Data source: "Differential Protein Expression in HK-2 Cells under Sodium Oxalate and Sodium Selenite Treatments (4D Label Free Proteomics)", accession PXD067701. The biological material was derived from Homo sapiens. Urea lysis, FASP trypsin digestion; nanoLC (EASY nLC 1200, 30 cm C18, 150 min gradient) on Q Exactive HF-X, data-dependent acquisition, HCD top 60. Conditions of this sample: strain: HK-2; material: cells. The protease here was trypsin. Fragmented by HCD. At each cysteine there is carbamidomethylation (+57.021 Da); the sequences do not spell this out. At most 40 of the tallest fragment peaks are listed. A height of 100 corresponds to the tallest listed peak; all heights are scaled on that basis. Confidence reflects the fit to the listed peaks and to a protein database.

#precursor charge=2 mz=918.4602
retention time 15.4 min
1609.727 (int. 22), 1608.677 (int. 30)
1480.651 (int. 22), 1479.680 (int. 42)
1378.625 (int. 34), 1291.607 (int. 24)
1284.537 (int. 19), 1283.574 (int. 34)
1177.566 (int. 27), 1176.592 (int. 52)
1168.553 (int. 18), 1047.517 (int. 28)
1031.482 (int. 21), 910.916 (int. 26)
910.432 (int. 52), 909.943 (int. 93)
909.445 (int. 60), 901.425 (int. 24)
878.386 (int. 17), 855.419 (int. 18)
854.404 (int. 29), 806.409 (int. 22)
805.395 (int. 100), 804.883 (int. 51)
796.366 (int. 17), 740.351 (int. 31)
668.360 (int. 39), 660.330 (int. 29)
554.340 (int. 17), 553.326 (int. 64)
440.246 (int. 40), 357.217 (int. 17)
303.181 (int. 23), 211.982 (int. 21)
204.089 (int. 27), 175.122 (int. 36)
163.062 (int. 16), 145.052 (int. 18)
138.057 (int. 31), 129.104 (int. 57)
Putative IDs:
  KVETSDEEIHDLHQR, probability 99%
Mods: none | Theoretical neutral mass: 1834.8810 Da | Mass error: +13.6 ppm | Backbone bonds with an ion: 11 of 14 | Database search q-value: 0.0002 | Protein match: Epoxide hydrolase 1 (EPHX1, P07099) | Precursor neutral mass: 1834.906 Da | Peptide ends: one end was not made by the enzyme
Peak annotations: 175.122 [y1] | 303.181 [y2] | 357.217 [b3] | 440.246 [b4-H2O] | 553.326 [y4] | 660.330 [b6] | 668.360 [y5] | 740.351 [y12^2] | 796.366 [y13-NH3^2] | 805.395 [y6] | 854.404 [y14^2] | 909.445 [prec-H2O^2] | 909.943 [prec-NH3^2] | 1031.482 [b9] | 1047.517 [y8] | 1168.553 [b10] | 1176.592 [y9] | 1283.574 [b11] | 1291.607 [y10] | 1378.625 [y11] | 1479.680 [y12]